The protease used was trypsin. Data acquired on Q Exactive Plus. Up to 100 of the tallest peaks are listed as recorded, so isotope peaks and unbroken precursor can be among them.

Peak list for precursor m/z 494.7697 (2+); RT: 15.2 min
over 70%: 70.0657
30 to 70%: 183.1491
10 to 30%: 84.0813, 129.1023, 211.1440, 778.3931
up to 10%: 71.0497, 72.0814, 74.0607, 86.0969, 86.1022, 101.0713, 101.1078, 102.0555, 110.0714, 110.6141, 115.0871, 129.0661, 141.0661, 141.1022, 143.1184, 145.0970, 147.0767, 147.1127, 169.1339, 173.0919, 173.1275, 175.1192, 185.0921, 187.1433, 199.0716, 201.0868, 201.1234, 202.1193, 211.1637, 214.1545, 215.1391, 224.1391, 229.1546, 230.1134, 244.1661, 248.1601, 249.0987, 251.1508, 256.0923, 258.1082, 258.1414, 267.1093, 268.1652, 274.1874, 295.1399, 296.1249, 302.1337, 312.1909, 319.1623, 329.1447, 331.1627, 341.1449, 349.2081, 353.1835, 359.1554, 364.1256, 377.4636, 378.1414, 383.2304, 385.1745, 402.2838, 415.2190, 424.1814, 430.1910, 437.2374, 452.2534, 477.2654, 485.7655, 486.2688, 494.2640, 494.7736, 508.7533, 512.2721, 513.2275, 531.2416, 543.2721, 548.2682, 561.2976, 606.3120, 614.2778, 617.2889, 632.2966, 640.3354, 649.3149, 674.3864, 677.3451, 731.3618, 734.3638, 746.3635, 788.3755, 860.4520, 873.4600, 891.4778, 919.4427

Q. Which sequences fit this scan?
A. PLTAEQTTK
Conf.: high
Other candidates: -

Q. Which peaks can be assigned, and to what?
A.
* 147.1127 = y1
* 248.1601 = y2
* 349.2081 = y3
* 477.2654 = y4
* 606.3120 = y5
* 677.3451 = y6
* 778.3931 = y7
* 891.4778 = y8
* 211.1440 = b2
* 312.1909 = b3
* 383.2304 = b4
* 512.2721 = b5
* 640.3354 = b6
* 129.1023 = y1-H2O
* 873.4600 = y8-H2O
* 437.2374 = y8-H2O 2+
* 183.1491 = a2
* 485.7655 = p-H2O 2+
* 145.0970 = int TA-CO
* 173.0919 = int TA
* 187.1433 = int LT-CO
* 201.0868 = int AE
* 202.1193 = int QT-CO
* 215.1391 = int LT
* 230.1134 = int QT
* 258.1082 = int EQ
* 302.1337 = int TAE
* 329.1447 = int AEQ
* 331.1627 = int QTT
* 341.1449 = int EQT-H2O
* 359.1554 = int EQT
* 415.2190 = int LTAE
* 430.1910 = int TAEQ
* 70.0657 = imm(P)
* 74.0607 = imm(T)
* 84.0813 = imm(K-NH3)
* 86.0969 = imm(L/I)
* 101.0713 = imm(Q)
* 101.1078 = imm(K)
* 102.0555 = imm(E)
* 486.2688 = p-H2O 2+ isotope

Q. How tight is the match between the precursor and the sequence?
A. Computed m/z 494.7691, giving +1.2 ppm error.

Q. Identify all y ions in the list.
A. y1, y2, y3, y4, y5, y6, y7 and y8.